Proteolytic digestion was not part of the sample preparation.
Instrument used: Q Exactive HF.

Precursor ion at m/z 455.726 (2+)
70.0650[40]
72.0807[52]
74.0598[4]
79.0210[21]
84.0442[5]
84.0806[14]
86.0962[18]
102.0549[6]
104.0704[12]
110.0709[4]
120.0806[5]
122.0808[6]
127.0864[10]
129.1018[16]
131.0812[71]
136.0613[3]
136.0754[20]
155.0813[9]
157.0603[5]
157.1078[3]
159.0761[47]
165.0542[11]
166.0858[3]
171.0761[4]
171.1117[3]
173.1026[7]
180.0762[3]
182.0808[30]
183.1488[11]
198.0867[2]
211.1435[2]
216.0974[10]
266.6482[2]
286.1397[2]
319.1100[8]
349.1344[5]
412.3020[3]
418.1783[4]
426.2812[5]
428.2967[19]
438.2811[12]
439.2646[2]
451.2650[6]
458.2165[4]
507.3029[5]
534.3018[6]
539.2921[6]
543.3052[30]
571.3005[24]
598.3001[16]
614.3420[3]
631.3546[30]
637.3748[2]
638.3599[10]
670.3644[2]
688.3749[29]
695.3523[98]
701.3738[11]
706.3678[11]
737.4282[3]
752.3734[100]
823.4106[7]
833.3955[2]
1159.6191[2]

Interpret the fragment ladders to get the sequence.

Precursor neutral mass is 909.437 Da (m/z 455.726, charge state 2+).

y ions read from the C-terminal end; the starting point is water plus a proton (19.018):
y1 182.0808: +163.0630 = Y
y3 451.2650: +269.1842 = a mass that would fit L/I + R
y4 598.3001: +147.0351 = M(+15.99)
y5 695.3523: +97.0522 = P
y6 752.3734: +57.0211 = G
y7 823.4106: +71.0372 = A
From the last y ion to the whole peptide (MH+): 87.03 = S

Reading from the N-terminal end, the b series starts at a proton (1.007):
b2 159.0761: +158.0688 = a mass that would fit A + S, or G + T
b3 216.0974: +57.0213 = G

Putting the steps together: SAGPM(+15.99)[269.1842]Y. This is not a full sequence.

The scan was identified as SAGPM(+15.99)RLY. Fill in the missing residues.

269.1842: RL, 269.185 by calculation
The whole peptide comes to 909.438 Da, against 909.437 measured.

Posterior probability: 99%
Peak labels: 182.0808: y1, 451.2650: y3, 598.3001: y4, 695.3523: y5, 752.3734: y6, 823.4106: y7, 159.0761: b2, 216.0974: b3, 534.3018: y4-64, 631.3546: y5-64, 688.3749: y6-64, 198.0867: b3-18, 131.0812: a2, 127.0864: GP-28 internal, 155.0813: GP internal, 458.2165: GPM(+15.99)R internal, 70.0650: immonium P, 86.0962: immonium L/I, 136.0754: immonium Y